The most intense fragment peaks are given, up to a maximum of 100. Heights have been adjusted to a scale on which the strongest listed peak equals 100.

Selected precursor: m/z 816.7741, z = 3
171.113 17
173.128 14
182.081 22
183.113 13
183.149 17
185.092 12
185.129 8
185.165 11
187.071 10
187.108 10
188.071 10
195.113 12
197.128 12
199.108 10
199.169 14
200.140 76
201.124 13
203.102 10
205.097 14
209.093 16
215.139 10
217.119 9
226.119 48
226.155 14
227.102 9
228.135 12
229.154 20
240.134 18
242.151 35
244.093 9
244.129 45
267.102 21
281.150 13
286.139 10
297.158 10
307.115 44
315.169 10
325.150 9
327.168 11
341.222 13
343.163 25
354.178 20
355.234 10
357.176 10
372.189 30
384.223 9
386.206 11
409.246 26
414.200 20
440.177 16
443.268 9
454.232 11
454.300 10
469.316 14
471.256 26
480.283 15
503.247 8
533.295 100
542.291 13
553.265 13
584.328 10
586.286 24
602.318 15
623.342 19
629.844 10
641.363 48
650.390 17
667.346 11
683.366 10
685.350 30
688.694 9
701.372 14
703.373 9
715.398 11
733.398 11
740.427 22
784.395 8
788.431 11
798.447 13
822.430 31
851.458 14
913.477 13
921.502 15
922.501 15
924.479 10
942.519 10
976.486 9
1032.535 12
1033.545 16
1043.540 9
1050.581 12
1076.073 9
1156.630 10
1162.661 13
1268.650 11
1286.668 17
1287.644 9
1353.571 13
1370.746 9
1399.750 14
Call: DKQVDVKETGSVIQVGDGIAKVY
Probability: 99%
Other candidates: n/a
Modifications: none
Monoisotopic mass: 2447.2908 Da
Matched intensity: 37%
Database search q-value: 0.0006
Species: Nitrospira moscoviensis
Measured neutral mass: 2447.300 Da
Explained peaks: 182.081 y1, 226.119 b2-H2O, 227.102 b2-NH3, 242.151 GIA internal, 244.129 b2, 281.150 y2, 286.139 DGI internal, 341.222 VIQ internal, 343.163 QVD internal, 354.178 b3-H2O, 357.176 DGIA internal, 372.189 b3, 409.246 y3, 454.232 b4-NH3, 471.256 b4, 480.283 y4, 586.286 b5, 650.390 y6, 667.346 b6-H2O, 685.350 b6, 822.430 y8, 921.502 y9, 922.501 y9 isotope, 924.479 b8-H2O, 1032.535 y10-NH3, 1033.545 y10-NH3 isotope, 1043.540 b9, 1076.073 b21-NH3++, 1162.661 y11, 1268.650 b12-H2O, 1286.668 b12, 1399.750 b13

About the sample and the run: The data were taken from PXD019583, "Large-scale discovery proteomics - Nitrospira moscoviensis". Sample from Nitrospira moscoviensis. The sample: strain: M-1; genome: NZ_CP011801.1; material: cells; medium: NOB mineral salts medium with nitrite; setting: membrane bioreactor, steady state; extract: membrane protein fraction (DDM solubilised). The proteins had been digested by chymotrypsin. Acquisition instrument: Q Exactive.